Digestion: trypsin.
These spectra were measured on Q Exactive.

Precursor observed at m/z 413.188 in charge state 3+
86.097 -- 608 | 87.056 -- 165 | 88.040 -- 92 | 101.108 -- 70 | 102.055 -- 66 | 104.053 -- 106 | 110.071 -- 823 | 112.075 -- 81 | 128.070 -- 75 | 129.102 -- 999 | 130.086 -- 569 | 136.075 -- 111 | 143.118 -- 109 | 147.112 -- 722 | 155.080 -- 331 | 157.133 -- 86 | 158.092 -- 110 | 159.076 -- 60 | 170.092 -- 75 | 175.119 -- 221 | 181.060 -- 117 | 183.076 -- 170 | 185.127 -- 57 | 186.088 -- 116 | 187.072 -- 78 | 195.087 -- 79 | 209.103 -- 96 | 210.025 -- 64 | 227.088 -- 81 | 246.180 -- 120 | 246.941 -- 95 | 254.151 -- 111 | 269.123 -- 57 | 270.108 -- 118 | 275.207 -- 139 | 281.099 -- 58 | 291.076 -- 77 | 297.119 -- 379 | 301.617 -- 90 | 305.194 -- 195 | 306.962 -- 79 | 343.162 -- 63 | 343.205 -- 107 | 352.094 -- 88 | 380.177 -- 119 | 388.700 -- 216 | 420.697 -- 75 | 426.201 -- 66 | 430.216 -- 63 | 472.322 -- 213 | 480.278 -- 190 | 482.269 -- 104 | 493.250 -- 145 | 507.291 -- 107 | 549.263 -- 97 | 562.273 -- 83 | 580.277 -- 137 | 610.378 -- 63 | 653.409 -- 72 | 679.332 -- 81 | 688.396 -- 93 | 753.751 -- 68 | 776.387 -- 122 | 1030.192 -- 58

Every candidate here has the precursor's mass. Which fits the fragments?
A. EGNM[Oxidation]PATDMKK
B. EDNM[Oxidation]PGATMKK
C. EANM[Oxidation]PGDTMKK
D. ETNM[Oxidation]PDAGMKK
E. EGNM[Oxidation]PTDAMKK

C, which is EANM[Oxidation]PGDTMKK. Matched fragment ions of the b and y series: 3 for A, 4 for B, 7 for C, 2 for D and 3 for E.

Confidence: secure, 99%
Marked peaks:
* 87.056 = N immonium
* 88.040 = D immonium
* 101.108 = K immonium
* 102.055 = a1
* 104.053 = M immonium
* 129.102 = y1-H2O
* 130.086 = y1-NH3
* 147.112 = y1
* 183.076 = b2-H2O
* 254.151 = y4++
* 270.108 = int. PGD
* 275.207 = y2
* 297.119 = b3-H2O
* 388.700 = y7++
* 507.291 = y4
* 679.332 = y6
* 776.387 = y7